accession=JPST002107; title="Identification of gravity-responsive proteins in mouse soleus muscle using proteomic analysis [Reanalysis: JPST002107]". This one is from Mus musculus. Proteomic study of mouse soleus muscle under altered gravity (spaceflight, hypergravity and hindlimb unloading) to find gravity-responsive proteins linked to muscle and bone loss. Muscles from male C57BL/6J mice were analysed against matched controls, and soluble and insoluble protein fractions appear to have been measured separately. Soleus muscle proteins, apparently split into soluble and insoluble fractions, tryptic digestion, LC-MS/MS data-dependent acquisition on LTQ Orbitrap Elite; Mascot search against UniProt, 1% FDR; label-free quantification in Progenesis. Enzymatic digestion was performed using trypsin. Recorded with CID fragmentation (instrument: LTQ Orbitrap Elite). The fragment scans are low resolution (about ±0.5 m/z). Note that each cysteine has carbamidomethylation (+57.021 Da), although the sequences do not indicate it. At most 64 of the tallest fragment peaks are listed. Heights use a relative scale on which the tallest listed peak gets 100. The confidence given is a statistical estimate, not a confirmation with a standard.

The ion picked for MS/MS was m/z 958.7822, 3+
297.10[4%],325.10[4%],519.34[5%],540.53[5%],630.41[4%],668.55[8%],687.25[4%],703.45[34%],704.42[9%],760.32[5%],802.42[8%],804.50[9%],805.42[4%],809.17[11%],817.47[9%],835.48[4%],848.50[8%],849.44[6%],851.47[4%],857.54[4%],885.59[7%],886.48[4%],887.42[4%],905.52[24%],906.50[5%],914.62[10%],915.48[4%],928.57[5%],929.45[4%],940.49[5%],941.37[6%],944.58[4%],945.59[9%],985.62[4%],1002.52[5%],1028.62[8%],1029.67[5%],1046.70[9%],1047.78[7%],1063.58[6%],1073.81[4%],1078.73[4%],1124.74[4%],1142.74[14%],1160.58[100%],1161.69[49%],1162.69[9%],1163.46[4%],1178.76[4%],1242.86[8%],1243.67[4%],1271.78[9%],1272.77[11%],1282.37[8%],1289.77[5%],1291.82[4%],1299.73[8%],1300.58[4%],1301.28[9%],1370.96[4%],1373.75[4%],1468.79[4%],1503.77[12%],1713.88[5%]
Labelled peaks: 519.34 = y5, 703.45 = y7 +PS, 804.50 = y8 +T, 905.52 = y9 +T, 1063.58 = y11 +SA, 1160.58 = y12 +P, 1503.77 = y15 +SQQ, 914.62 = y18++ +PVQ, 985.62 = b18++, 1178.76 = b22++, 1242.86 = b24++ +GA, 1142.74 = y12-H2O, 1713.88 = y17-NH3, 928.57 = b8-H2O, 704.42 = y7 13C, 805.42 = y8 13C, 1161.69 = y12 13C
Match: MEEGGRDK(carb)TPVQSQQPSATTPSGADEK
Estimated probability: 20%
Competing matches: (carb)-MEEGGRDKTPVQSQQPSATTPSGADEK (prob. 15%); other (prob. 65%)
The doubt is over which residue is modified.
Precursor neutral mass: 2873.325 Da